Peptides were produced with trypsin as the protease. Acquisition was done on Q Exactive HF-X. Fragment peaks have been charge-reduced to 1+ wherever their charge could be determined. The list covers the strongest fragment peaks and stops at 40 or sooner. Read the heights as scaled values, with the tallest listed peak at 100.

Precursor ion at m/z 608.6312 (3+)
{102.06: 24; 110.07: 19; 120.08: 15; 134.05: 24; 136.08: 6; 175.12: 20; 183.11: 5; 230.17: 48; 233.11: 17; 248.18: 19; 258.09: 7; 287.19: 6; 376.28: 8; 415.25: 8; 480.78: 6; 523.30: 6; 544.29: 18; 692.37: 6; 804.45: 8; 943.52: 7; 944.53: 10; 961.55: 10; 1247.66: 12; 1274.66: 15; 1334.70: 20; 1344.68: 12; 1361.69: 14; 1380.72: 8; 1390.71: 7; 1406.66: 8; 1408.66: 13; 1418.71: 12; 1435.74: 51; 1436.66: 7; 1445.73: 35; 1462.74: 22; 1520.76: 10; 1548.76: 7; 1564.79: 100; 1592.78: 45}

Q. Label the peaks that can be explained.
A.
y1	134.05
y2	233.11
b1	287.19
b2	415.25
b3	544.29
b5	804.45
b6^2	480.78
b9	1274.66
b10	1361.69
b11	1462.74
b6-17	943.52
immonium E	102.06
immonium F	120.08
intact tag	230.17

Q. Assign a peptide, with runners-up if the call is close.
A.
* (+229.16)-GQEFLRPC(+57.02)GSTEVD (very high, 99%)

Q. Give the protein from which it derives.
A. Prolyl 4-hydroxylase subunit alpha-2 (P4HA2, O15460), residues 522 to 535.

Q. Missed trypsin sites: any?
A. No, none.

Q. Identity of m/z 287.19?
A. Ion b1 is the peak at m/z 287.19: the first residue (G), charge 1+.

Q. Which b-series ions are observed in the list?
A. b1, b2, b3, b5, b6, b9, b10 and b11.